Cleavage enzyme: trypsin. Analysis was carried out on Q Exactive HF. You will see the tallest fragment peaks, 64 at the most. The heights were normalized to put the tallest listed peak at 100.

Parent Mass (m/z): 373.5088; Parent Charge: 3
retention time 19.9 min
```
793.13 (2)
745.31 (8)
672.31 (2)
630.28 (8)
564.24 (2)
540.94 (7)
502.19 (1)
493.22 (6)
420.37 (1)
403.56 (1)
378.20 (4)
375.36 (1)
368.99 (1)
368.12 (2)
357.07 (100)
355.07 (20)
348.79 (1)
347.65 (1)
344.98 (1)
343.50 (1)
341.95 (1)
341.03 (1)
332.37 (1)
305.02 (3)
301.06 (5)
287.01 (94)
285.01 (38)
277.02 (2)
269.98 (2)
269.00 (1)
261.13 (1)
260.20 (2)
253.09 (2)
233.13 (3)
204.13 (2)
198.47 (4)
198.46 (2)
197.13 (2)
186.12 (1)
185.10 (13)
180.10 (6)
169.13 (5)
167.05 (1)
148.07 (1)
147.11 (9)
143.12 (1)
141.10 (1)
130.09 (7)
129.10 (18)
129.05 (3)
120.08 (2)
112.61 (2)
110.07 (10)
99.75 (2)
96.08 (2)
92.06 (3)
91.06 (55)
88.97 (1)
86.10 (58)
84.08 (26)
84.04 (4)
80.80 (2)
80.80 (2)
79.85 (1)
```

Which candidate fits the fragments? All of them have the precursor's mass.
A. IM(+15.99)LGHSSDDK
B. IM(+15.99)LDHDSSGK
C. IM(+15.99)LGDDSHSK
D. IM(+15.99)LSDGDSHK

Answer: B (IM(+15.99)LDHDSSGK).

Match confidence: very strong, 99%
Explained peaks: 147.11 y(1), 204.13 y(2), 378.20 y(4), 493.22 y(5), 630.28 y(6), 745.31 y(7), 261.13 b(2), 129.10 y(1)-18, 130.09 y(1)-17, 186.12 y(2)-18, 197.13 b(2)-64, 233.13 a(2), 368.12 int. DHD, 84.08 imm(K-17), 86.10 imm(L/I), 110.07 imm(H)